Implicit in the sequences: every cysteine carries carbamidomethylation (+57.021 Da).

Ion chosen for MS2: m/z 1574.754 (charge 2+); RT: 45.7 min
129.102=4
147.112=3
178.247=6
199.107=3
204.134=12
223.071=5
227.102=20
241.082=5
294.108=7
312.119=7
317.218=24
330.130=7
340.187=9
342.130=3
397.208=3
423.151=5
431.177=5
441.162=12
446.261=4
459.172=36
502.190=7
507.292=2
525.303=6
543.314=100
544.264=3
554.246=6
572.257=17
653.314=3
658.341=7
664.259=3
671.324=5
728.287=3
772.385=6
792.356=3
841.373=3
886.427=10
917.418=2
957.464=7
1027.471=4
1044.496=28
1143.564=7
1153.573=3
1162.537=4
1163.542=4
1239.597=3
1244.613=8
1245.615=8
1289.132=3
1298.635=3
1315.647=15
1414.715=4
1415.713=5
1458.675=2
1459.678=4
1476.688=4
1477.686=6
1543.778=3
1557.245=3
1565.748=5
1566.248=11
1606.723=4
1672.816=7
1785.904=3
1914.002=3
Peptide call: (+43.01)-ESAEIVGDNYDKIEQVATVSANNDPEIGK
ID confidence: 55%
Alternatives: ESAEIVGDNYDK(+43.01)IEQVATVSANNDPEIGK (prob. 35%)
These differ only in where the modification sits.
Observed mass: 3147.493 Da
Ion assignments, assuming the first: 147.112 y1 +K; 204.134 y2 +G; 317.218 y3 +I; 446.261 y4 +E; 543.314 y5 +P; 658.341 y6 +D; 772.385 y7 +N; 886.427 y8 +N; 957.464 y9 +A; 1044.496 y10 +S; 1143.564 y11 +V; 1244.613 y12 +T; 1315.647 y13 +A; 1414.715 y14 +V; 1477.686 b13; 1606.723 b14 +E; 129.102 y1-H2O; 525.303 y5-H2O; 1027.471 y10-NH3; 1459.678 b13-H2O; 1565.748 parent-H2O 2+; 1566.248 parent-NH3 2+; 199.107 int PE-CO; 227.102 int PE; 340.187 int PEI; 342.130 int DPE; 397.208 int PEIG; 1245.615 y12 isotope; 1415.713 y14 isotope

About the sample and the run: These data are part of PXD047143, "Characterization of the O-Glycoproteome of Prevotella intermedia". The specimen is from Prevotella intermedia ATCC 25611 = DSM 20706. Conditions of this sample: strain: ATCC 25611. Protease used: trypsin. The experiment used Orbitrap Fusion Lumos as its mass spectrometer.